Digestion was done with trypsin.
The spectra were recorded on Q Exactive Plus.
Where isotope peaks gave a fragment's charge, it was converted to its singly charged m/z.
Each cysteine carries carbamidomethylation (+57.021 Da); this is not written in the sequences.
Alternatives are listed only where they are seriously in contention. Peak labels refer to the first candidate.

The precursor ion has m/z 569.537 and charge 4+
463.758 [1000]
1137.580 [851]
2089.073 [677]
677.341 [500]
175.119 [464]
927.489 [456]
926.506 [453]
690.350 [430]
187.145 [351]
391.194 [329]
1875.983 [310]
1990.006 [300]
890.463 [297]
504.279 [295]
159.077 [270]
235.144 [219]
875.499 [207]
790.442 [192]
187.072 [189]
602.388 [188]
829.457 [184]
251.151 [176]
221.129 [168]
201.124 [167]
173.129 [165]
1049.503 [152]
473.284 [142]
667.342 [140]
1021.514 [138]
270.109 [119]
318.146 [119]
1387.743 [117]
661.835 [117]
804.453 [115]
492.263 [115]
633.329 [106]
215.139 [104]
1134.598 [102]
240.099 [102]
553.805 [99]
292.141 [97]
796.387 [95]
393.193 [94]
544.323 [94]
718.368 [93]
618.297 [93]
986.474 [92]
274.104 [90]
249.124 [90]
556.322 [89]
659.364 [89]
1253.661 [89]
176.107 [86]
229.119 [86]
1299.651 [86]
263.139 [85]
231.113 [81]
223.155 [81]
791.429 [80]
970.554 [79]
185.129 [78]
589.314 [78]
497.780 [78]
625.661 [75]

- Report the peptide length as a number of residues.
  Residues: 20.

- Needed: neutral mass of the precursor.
  Evaluating 4 × (m/z − 1.00728) gives 2274.119 Da.

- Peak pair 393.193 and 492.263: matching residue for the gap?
  The spacing comes out at 99.070. That corresponds to valine (V), residue mass 99.068.

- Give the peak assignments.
  a2 = 159.077, y1 = 175.119, b2 = 187.072, y3 = 393.193, y4 = 492.263, y10++ = 589.314, b11++ = 618.297, y16+++ = 625.661, y6 = 677.341, y8 = 927.489, y12 = 1387.743, y17 = 1990.006, y18 = 2089.073

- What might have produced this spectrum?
  GEVDDRESPLHIHLGQVMSR 99%

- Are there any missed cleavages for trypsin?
  No cut occurred after R6, so the count is 1.